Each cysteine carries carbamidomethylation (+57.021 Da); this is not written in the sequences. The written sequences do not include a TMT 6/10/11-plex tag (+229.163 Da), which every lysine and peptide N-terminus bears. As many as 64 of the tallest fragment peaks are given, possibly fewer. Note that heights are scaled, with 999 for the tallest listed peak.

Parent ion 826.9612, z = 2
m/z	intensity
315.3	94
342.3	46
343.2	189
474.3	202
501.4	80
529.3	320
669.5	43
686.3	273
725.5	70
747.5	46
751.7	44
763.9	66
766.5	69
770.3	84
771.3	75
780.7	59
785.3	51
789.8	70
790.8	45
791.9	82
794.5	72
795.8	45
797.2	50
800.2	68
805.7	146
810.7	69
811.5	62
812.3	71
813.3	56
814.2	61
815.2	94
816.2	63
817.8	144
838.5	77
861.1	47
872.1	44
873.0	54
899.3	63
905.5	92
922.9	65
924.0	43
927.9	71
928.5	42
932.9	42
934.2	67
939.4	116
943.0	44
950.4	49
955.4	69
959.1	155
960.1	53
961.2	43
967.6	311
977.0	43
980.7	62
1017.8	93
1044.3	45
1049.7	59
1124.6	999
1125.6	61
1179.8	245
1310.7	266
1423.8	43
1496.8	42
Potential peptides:
* LWPVLEPDEVAR (99%)
Elemental formula: C74[13C]4H122N17[15N]O21; Calculated mass: 1651.9136 Da; Bond coverage: 6 of 11; Source protein: 17-beta-hydroxysteroid dehydrogenase 13 (Hsd17b13, Q5M875); Protein positions: 233-244; Measured neutral mass: 1651.908 Da
Interpreted peaks:
315.3	a1
343.2	b1
474.3	y4
501.4	a2
529.3	b2
686.3	y6
725.5	b4
810.7	a5
815.2	y7
816.2	y7 13C
817.8	precursor-H2O²⁺
838.5	b5
928.5	y8
967.6	b6
1124.6	y10
1125.6	y10 13C
1179.8	b8
1310.7	y11

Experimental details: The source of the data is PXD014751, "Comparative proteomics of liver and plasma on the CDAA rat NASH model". This one is from Rattus norvegicus. Recorded for this sample: strain: Han Wistar (RjHan:WI); time: 12 weeks on diet; diet: CDAA and CSAA animals mixed in one TMT plex. Protease for the digest: trypsin. The instrument in this experiment was Orbitrap Fusion Lumos; ions were fragmented by CID. The fragment scans are low resolution (about ±0.5 m/z).